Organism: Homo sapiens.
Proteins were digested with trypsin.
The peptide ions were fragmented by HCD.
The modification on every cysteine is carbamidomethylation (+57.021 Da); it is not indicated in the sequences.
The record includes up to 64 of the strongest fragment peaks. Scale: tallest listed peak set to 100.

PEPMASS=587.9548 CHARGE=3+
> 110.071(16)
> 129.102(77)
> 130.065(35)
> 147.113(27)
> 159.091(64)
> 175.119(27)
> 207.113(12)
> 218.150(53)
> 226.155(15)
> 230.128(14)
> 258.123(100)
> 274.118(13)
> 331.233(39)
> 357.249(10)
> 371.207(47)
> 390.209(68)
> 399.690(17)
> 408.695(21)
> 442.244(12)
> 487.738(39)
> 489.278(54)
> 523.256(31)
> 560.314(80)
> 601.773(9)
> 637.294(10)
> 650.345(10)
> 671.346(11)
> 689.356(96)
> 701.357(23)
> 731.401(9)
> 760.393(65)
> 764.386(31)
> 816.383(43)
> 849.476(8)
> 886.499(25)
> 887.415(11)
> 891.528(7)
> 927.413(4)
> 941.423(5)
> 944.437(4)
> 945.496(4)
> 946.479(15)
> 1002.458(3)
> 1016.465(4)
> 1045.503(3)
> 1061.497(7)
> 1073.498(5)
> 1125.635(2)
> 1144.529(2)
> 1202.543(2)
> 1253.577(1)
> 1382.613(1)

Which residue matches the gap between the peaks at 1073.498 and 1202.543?
gap=129.045; residue=glutamate (E); residue mass=129.043

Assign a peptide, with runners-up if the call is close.
#1 TREEGKDWAEAVGASR	very high

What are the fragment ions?
159.091 = imm(W), 175.119 = y1, 230.128 = internal-WA-CO, 258.123 = internal-WA, 390.209 = y4, 399.690 = b7-H2O 2+, 408.695 = b7 2+, 489.278 = y5, 560.314 = y6, 601.773 = b10 2+, 637.294 = b11 2+, 671.346 = y7-H2O, 689.356 = y7, 701.357 = b6, 760.393 = y8, 816.383 = b7, 946.479 = y9, 1002.458 = b8, 1045.503 = a9, 1061.497 = y10, 1073.498 = b9, 1202.543 = b10

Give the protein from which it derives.
Protein PRRC2B (PRRC2B, Q5JSZ5), residues 428 to 443.